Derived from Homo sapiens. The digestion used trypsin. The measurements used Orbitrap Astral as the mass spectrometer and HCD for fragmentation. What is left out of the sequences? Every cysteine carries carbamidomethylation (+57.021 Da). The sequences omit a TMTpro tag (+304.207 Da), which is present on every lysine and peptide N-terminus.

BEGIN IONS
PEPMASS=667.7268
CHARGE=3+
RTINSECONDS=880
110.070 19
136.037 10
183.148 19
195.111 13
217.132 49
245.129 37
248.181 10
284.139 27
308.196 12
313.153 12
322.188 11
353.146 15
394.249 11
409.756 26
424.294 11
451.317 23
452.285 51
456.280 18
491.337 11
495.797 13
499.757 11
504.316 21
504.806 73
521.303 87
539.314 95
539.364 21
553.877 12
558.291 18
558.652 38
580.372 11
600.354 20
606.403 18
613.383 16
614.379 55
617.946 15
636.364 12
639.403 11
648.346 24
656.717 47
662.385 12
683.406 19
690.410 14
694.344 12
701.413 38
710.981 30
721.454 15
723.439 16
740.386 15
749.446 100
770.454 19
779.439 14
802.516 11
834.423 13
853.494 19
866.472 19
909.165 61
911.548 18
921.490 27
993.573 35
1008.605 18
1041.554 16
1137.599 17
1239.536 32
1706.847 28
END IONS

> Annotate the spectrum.
195.11 int. PP
217.13 int. PF-CO
245.13 int. PF
308.20 int. PIP
424.29 a1
451.32 y1
452.29 b1
456.28 y5++
495.80 y6-H2O++
504.81 y6++
521.30 b2-H2O
539.31 b2
558.29 int. PPLSY
614.38 y2
636.36 b3
683.41 y9++
701.41 y3
721.45 a4
749.45 b4
911.55 y5
993.57 b6
1008.61 y6

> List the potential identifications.
1. FSPIPFPPLSYK (confidence 0.99)